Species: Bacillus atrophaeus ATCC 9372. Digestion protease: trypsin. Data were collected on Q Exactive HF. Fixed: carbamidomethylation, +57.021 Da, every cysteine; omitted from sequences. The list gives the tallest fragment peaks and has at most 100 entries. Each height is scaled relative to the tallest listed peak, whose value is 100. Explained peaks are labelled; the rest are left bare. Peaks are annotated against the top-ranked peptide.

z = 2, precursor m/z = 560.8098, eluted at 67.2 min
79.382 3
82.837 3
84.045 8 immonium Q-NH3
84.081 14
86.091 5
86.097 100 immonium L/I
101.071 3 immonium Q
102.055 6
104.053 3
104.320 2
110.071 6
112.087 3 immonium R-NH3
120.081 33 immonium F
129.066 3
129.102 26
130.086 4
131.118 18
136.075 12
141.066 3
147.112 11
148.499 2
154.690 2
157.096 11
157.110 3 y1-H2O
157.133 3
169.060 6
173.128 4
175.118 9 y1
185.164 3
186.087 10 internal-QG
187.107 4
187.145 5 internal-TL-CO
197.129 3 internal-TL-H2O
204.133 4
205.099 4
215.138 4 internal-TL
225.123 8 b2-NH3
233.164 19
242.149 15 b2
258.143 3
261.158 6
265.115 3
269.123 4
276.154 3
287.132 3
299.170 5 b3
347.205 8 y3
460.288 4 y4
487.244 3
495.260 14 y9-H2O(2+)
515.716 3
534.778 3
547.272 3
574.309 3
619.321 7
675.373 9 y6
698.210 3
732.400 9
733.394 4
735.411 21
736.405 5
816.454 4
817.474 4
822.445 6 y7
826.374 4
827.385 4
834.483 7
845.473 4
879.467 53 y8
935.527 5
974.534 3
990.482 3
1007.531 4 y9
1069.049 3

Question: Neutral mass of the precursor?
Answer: First m/z − 1.00728, then × 2: 1119.605 Da.

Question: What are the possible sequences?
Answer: IQGFNTLTAR, 0.99

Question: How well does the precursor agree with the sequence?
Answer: The calculated m/z comes out at 560.8091, for an error of +1.2 ppm.

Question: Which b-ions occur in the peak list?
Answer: b2 and b3.

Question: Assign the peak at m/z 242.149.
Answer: The m/z 242.149 peak is b2, meaning the first 2 residues (IQ), charge 1+.